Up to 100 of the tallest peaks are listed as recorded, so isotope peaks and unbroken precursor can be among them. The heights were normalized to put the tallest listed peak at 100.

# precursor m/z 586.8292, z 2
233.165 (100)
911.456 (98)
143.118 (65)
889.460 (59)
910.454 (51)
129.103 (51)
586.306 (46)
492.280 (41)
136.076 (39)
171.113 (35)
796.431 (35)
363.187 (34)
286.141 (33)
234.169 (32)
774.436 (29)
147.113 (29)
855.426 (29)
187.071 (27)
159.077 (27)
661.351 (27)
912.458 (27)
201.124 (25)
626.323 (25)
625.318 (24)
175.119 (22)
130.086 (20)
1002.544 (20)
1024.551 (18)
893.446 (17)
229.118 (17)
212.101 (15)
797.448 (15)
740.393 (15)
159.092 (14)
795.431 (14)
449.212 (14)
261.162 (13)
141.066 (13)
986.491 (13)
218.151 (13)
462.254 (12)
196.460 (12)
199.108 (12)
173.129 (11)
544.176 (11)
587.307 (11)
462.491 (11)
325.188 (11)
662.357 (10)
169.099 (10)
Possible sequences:
- GILDIQSVEAK, 0.99
Modifications: none | Elemental formula: C51H89N13O18 | Theoretical neutral mass: 1171.6449 Da | Mass error: -0.9 ppm | Intensity explained: 28% | Bond coverage: 6 of 10 | Organism: Mus musculus | Stretches of unproven order: G1-I2, Q6-E9
Assigned peaks:
- 143.118: a2
- 889.460: y8
- 129.103: y1-H2O
- 171.113: b2
- 774.436: y7
- 147.113: y1
- 661.351: y6
- 201.124: y2-NH3
- 130.086: y1-NH3
- 1002.544: y9
- 218.151: y2
- 662.357: y6 isotope

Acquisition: The origin of the sample is Mus musculus. Proteolysis was carried out with trypsin. The measurements used Orbitrap Exploris 480 as the mass spectrometer and HCD for fragmentation.